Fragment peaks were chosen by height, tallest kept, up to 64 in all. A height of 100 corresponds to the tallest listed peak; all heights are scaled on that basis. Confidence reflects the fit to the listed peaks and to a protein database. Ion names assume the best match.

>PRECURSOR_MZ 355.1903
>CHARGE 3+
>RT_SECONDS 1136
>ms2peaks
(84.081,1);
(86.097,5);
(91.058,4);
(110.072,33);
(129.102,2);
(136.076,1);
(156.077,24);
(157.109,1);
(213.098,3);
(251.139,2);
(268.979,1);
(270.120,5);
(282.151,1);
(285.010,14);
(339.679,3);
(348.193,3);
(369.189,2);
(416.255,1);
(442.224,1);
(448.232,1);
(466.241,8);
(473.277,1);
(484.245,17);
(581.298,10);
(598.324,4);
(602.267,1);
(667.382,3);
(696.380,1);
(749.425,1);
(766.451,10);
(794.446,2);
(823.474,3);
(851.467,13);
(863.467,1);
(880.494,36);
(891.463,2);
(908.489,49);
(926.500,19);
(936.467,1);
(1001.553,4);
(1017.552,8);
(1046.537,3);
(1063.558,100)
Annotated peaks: y1 +H = 156.077, y2 +G = 213.098, y3 +G = 270.120, y4 +V = 369.189, y5 +P = 466.241, y6^2+ +P = 282.151, b2^2+ +RR = 157.109, b4^2+ +MG = 251.139, b5 +P = 598.324, b6^2+ +P = 348.193, b7 +V = 794.446, b8 +G = 851.467, b9 +G = 908.489, b4-NH3 = 484.245, b5-NH3 = 581.298, b6-NH3^2+ = 339.679, b9-NH3 = 891.463, a3 = 416.255, a7 = 766.451, a8 = 823.474, a9 = 880.494, parent = 1063.558, internal-RMGP = 442.224, immonium H = 110.072
Sequence: RRMGPPVGGH
Confidence in the match: almost certain
Other candidates: none in contention
Mods: none
Molecular formula: C44H74N18O11S
Matched intensity: 82%
Bond coverage: 7 of 9
Protein match: Heterogeneous nuclear ribonucleoprotein L (HNRNPL, P14866)
Protein positions: 343-352
Measured neutral mass: 1062.549 Da

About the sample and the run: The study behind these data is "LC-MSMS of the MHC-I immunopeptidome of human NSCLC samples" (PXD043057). This sample is of Homo sapiens origin. Experimental condition: material: lung tumor tissue; clinical group: non-small cell lung carcinoma; extract: MHC class I immunoprecipitation (W6/32), eluted peptides. The samples were not digested with a protease. Note that the instrument was orbitrap.